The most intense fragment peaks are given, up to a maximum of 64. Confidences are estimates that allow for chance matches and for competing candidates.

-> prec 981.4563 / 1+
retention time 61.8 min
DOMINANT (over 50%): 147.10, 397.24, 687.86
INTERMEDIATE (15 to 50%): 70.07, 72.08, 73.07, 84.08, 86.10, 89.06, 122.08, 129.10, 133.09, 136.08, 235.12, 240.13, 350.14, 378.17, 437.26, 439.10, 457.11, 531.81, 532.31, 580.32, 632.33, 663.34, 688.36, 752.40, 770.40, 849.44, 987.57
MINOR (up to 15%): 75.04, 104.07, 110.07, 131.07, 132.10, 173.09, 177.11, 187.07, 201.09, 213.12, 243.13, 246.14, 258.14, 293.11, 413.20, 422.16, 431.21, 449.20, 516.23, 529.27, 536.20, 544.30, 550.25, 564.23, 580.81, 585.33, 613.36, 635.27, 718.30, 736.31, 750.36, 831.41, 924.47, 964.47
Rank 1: GEYVDATNL, 0.99
Mods: none
Bond coverage: 7 of 8
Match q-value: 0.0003
Protein: Beta-hexosaminidase subunit beta (HEXB, P07686)
Taxon: Homo sapiens
Order not shown by the fragments: G1-E2
Matched peaks:
72.08 → imm(V)
86.10 → imm(L/I)
132.10 → y1
136.08 → imm(Y)
187.07 → b2
246.14 → y2
350.14 → b3
378.17 → internal YVD
449.20 → b4
516.23 → y5-17
564.23 → b5
632.33 → y6
635.27 → b6
718.30 → b7-18
736.31 → b7

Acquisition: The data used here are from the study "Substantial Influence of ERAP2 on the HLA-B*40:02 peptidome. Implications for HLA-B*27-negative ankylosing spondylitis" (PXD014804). The sample derives from Homo sapiens. Experimental condition: strain: HMy2.C1R transfected with HLA-B*40:02; material: B lymphoblastoid cells; extract: HLA class I-bound peptides (W6/32 immunoaffinity, acid elution). There was no protease digestion in this experiment. These are HCD spectra acquired on Q Exactive.